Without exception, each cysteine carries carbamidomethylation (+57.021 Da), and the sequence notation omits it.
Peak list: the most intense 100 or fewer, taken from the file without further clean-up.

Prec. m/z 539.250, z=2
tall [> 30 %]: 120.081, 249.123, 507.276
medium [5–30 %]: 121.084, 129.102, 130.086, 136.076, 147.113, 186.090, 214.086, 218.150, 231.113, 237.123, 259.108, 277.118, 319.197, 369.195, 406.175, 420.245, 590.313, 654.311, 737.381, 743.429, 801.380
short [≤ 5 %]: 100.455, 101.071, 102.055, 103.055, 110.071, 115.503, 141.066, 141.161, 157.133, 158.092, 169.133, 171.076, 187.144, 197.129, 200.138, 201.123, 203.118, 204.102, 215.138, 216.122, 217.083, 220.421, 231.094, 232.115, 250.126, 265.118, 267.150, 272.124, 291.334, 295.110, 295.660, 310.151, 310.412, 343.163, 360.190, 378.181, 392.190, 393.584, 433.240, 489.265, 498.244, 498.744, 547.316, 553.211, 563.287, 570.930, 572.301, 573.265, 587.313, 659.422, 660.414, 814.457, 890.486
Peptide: EFFM(+15.99)STTAK
Confidence in the match: 99%
PTMs: oxidation on M4; Molecular formula: C48H72N10O16S; Theoretical neutral mass: 1076.4848 Da; Intensity explained: 69%; Bonds covered: 7 of 8; Source protein: Calpain-3 (capn3a, A0A8M6Z1H5); Protein positions: 459-467
Peaks accounted for: 147.113 [y1], 218.150 [y2], 319.197 [y3], 420.245 [y4], 507.276 [y5], 654.311 [y6], 801.380 [y7], 277.118 [b2], 129.102 [y1-H2O], 130.086 [y1-NH3], 200.138 [y2-H2O], 201.123 [y2-NH3], 489.265 [y5-H2O], 590.313 [y6-CH4SO], 737.381 [y7-CH4SO], 392.190 [y7-H2O++], 259.108 [b2-H2O], 406.175 [b3-H2O], 553.211 [b4-H2O], 102.055 [a1], 249.123 [a2], 295.110 [internal FM(+15.99)], 120.081 [F immonium], 121.084 [F immonium isotope], 250.126 [a2 isotope]

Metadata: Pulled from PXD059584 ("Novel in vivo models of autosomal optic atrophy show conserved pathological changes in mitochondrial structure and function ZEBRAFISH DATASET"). Species of origin: Danio rerio. Recorded for this sample: material: larval heads. Cleaved with trypsin. Instrument for these spectra: Q Exactive. Fragments with a clear isotope pattern were recalculated as singly charged ions.